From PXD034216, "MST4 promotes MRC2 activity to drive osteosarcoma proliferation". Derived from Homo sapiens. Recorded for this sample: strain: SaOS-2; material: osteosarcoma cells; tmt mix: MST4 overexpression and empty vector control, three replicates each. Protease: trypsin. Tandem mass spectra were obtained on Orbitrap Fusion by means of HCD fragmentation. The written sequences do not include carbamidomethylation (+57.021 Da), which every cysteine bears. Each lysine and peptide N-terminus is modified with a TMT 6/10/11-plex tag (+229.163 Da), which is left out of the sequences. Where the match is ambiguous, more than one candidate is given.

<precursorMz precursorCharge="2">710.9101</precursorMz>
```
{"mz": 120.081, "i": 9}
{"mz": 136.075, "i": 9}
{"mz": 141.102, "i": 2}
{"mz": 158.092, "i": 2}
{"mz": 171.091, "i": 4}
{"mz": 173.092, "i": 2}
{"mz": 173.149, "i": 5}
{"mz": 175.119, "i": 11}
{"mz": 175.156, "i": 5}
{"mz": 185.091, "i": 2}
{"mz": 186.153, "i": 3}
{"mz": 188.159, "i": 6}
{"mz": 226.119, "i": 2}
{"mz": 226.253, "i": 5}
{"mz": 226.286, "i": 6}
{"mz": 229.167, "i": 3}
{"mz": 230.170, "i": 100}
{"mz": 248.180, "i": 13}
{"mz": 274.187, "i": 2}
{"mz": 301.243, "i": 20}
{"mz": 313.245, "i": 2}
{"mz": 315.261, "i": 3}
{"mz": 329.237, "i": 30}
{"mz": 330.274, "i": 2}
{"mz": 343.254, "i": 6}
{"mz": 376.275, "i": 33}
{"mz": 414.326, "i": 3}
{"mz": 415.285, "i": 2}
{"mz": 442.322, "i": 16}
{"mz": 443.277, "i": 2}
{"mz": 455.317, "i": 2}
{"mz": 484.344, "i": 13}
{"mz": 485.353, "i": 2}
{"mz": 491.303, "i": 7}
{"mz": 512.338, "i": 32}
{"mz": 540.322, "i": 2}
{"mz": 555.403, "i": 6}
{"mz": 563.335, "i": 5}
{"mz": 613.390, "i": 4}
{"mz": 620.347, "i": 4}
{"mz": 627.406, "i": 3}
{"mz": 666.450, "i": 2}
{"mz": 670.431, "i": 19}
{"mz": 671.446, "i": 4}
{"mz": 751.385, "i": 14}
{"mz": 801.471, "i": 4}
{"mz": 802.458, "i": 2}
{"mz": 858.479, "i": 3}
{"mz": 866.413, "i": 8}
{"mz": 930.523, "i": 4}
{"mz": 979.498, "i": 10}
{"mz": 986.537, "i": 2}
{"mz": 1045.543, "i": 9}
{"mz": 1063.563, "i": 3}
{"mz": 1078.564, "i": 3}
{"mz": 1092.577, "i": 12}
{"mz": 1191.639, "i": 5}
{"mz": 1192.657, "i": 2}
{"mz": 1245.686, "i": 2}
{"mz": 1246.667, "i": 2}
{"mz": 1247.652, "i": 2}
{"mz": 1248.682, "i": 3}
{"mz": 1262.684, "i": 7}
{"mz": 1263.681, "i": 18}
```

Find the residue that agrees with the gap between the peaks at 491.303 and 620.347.
The peaks are 129.044 apart, matching glutamate (E) with residue mass 129.043.

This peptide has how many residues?
Peptide length = 8 residues.

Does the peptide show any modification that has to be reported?
Negative.

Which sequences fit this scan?
VILDMEDK [0.99]

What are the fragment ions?
376.275 [y1] | 491.303 [y2] | 620.347 [y3] | 751.385 [y4] | 866.413 [y5] | 979.498 [y6] | 1092.577 [y7] | 329.237 [b1] | 442.322 [b2] | 555.403 [b3] | 670.431 [b4] | 801.471 [b5] | 930.523 [b6] | 1045.543 [b7] | 301.243 [a1] | 414.326 [a2] | 230.170 [whole tag]

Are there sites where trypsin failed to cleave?
No missed sites.

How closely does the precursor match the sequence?
Expected m/z 710.9097; deviation +0.5 ppm.

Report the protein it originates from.
F-box/SPRY domain-containing protein 1 (FBXO45, P0C2W1), residues 232 to 239.

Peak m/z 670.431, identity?
What appears at m/z 670.431 is b4, namely the first 4 residues (VILD), charge 1+.